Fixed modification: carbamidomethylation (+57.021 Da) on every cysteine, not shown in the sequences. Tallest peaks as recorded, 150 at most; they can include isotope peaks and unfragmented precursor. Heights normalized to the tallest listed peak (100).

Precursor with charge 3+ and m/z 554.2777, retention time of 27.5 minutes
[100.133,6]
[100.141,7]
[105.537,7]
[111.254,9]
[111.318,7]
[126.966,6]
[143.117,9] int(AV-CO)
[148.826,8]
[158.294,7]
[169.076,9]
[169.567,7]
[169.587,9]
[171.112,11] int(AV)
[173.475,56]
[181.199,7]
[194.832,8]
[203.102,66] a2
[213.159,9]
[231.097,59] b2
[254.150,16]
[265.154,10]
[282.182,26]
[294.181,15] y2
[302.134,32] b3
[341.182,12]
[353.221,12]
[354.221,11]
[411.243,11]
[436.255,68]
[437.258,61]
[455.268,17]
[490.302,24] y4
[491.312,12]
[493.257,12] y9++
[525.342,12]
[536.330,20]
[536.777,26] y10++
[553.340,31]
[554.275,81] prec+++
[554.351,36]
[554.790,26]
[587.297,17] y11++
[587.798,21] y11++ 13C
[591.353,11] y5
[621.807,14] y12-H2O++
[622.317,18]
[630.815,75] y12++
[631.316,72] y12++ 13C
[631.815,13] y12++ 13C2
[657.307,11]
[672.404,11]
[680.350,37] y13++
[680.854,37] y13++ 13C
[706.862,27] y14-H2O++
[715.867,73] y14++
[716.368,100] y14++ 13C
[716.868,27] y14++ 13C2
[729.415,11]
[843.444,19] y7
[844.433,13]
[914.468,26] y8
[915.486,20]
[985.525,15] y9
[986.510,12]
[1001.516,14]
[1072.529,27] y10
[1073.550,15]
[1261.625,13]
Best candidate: TEAVSTSAADHTPVFK
Probability: 0.99
Modifications: none
Elemental formula: C72H113N19O26
Theoretical neutral mass: 1659.8104 Da
Error: +0.5 ppm
Matched intensity: 58%
Bonds covered: 11 of 15
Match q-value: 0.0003
Taxon: Schizosaccharomyces japonicus

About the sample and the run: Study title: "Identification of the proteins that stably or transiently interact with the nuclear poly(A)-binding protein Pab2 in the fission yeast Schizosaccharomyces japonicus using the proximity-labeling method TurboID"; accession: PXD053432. Sample: Schizosaccharomyces japonicus. Digestion enzyme: trypsin. Instrument = Orbitrap Fusion; fragmentation = HCD.